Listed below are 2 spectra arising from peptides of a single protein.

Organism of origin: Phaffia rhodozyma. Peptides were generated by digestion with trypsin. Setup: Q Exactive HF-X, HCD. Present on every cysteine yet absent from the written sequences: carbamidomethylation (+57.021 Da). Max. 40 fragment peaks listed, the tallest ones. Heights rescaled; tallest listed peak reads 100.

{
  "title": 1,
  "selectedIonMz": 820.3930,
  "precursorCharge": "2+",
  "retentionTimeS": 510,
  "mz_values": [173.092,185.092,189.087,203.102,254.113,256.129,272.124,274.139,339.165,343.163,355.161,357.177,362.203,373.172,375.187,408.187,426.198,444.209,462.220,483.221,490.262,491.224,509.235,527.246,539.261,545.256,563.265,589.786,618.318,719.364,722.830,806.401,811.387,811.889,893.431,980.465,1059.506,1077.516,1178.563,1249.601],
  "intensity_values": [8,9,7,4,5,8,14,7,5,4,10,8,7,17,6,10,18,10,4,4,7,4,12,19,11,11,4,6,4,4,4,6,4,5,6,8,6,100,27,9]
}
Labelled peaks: {"173.092": "int TA", "185.092": "int PS", "189.087": "b2", "203.102": "int TT", "256.129": "int TTA-H2O", "272.124": "b3-H2O", "274.139": "int TTA", "357.177": "int ATPS", "362.203": "y3", "373.172": "b4-H2O", "375.187": "int TTTA", "444.209": "b5-H2O", "462.220": "b5", "490.262": "y4", "539.261": "y10^2+", "545.256": "b6-H2O", "563.265": "b6", "589.786": "y11^2+", "618.318": "y5", "719.364": "y6", "806.401": "y7", "811.387": "prec-H2O^2+", "811.889": "prec-H2O^2+ M+1", "893.431": "y8", "980.465": "y9", "1059.506": "y10-H2O", "1077.516": "y10", "1178.563": "y11", "1249.601": "y12"}
Call: STTTATPSSSTQQSQK, probability 99%

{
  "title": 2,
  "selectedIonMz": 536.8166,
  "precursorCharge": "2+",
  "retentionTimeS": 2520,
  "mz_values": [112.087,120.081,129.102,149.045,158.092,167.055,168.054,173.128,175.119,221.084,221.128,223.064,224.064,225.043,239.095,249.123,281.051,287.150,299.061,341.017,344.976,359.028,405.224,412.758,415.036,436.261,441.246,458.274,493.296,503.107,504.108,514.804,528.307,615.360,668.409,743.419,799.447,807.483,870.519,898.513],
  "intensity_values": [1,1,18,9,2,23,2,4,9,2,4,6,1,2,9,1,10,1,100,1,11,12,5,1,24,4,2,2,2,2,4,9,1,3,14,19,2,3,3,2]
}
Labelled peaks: {"112.087": "R-NH3 immonium", "120.081": "F immonium", "158.092": "y1-NH3", "175.119": "y1", "221.128": "a2", "249.123": "b2", "405.224": "b3", "412.758": "y7^2+", "441.246": "y4-NH3", "458.274": "y4", "528.307": "prec-NH3^2+", "615.360": "b5", "668.409": "y6", "799.447": "b7", "807.483": "y7-NH3", "870.519": "a8", "898.513": "b8"}
Call: TFRPIPSVR, probability 99%

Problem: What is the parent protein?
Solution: Rna-binding domain-containing protein (A0A0F7SV80).

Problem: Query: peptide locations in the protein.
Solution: STTTATPSSSTQQSQK (66-81), TFRPIPSVR (267-275).

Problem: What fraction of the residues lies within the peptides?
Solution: 25 of the 327 residues, or 8%.